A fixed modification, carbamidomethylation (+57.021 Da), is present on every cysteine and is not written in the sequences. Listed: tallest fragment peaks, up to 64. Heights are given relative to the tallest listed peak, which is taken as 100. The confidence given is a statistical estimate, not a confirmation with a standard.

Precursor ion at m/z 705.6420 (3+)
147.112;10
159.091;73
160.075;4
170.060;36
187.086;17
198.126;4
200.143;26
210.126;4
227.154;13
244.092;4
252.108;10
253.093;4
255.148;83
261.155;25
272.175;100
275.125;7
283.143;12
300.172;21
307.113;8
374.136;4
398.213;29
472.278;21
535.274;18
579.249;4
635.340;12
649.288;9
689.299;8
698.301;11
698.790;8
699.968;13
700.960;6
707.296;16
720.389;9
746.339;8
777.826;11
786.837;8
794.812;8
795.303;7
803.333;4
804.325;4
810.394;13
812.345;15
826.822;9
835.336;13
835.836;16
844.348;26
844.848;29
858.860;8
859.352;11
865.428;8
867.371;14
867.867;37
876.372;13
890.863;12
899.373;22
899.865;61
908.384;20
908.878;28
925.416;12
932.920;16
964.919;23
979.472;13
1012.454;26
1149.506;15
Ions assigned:
y1 +K: 147.112
y2 +N: 261.155
y3 +H: 398.213
y4 +H: 535.274
y6 +FQ: 810.394
y7 +D: 925.416
y8 +S: 1012.454
y9 +H: 1149.506
y12^2 +EM[+15.9949]F: 786.837
y13^2 +D: 844.348
y14^2 +Q: 908.384
y15^2 +L: 964.919
b2 +WL: 300.172
b13^2: 859.352
y12-18^2: 777.826
y13-64^2: 812.345
y13-18^2: 835.336
y13-17^2: 835.836
y14-64^2: 876.372
y14-18^2: 899.373
y14-17^2: 899.865
y15-64^2: 932.920
a2: 272.175
precursor-17^3: 699.968
int(QD): 244.092
int(HN): 252.108
int(HH): 275.125
W immonium: 159.091
y13^2 13C: 844.848
y14^2 13C: 908.878
Rank 1: WLQDEM[+15.9949]FHSDFQHHNK, very strong
PTMs: oxidation on M6
Chemical formula: C94H127N27O28S
Theoretical neutral mass: 2113.9065 Da
Error: -1.1 ppm
Share of listed intensity explained: 60%
Cleavages seen: 12 of 15
Source protein: Cytoskeleton-associated protein 5 (CKAP5, Q14008)
Residues: 1207-1222
Precursor neutral mass: 2113.904 Da

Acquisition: Sample organism: Homo sapiens. Sample details: strain: K562; treatment: none (nuclear proteome); extract: nuclear extract, FASP digest; method: label-free, SAX fractionation; fraction: SAX pH 5. Protein cleavage by trypsin. Fragmentation mode: HCD.